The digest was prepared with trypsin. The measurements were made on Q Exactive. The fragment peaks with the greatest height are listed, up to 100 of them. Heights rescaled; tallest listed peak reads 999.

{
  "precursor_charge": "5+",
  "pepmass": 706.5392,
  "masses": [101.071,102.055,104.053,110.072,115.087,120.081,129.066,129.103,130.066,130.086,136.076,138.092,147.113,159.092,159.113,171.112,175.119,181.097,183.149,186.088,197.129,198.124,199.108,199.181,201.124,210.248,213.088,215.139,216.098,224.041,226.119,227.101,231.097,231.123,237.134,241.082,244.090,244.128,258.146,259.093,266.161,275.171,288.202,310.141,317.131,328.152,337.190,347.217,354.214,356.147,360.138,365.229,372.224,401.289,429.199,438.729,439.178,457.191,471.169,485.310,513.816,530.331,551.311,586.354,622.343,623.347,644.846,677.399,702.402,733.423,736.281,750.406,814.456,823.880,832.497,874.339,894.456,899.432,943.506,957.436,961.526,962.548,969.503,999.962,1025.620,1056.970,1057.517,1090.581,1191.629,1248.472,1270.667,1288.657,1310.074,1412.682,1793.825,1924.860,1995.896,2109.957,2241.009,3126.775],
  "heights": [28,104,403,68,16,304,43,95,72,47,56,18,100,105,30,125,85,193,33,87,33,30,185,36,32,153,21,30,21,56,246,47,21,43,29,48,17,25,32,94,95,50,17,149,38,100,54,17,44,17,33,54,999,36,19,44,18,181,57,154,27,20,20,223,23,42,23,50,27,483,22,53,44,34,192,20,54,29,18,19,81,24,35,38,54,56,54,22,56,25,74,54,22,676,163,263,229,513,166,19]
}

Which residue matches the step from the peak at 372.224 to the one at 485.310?
The match is leucine or isoleucine (L/I): gap 113.086, residue mass 113.084.

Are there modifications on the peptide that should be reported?
No modification to report.

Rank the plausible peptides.
1. KHVWAGAGSVNESGHEFMANMPTEEVFTLPQK (99%)

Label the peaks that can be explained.
  147.113 y1
  275.171 y2
  138.092 y2++
  372.224 y3
  485.310 y4
  586.354 y5
  733.423 y6
  832.497 y7
  961.526 y8
  1090.581 y9
  1191.629 y10
  1288.657 y11
  644.846 y11++
  266.161 b2
  365.229 b3
  551.311 b4
  622.343 b5
  750.406 b7
  894.456 b9
  823.880 b16++
  1793.825 b17
  1924.860 b18
  1995.896 b19
  2109.957 b20
  2241.009 b21
  129.103 y1-H2O
  130.086 y1-NH3
  258.146 y2-NH3
  354.214 y3-H2O
  943.506 y8-H2O
  1270.667 y11-H2O
  347.217 b3-H2O
  438.729 b9-H2O++
  129.066 int AG
  171.112 int PT-CO
  181.097 int PT-H2O
  186.088 int AN
  197.129 int TL-H2O
  198.124 int PQ-CO
  199.108 int PT
  213.088 int TE-H2O
  215.139 int TL
  216.098 int AGS
  226.119 int PQ
  231.097 int TE
  237.134 int HV
  241.082 int EE-H2O
  244.128 int GSV
  259.093 int EE
  310.141 int PTE-H2O
  328.152 int PTE
  360.138 int TEE
  457.191 int PTEE
  101.071 immonium Q
  102.055 immonium E
  104.053 immonium M
  110.072 immonium H
  120.081 immonium F
  159.092 immonium W

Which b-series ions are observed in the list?
b2, b3, b4, b5, b7, b9, b16, b17, b18, b19, b20 and b21.

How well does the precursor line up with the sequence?
Error -0.2 ppm vs. calculated m/z 706.5393.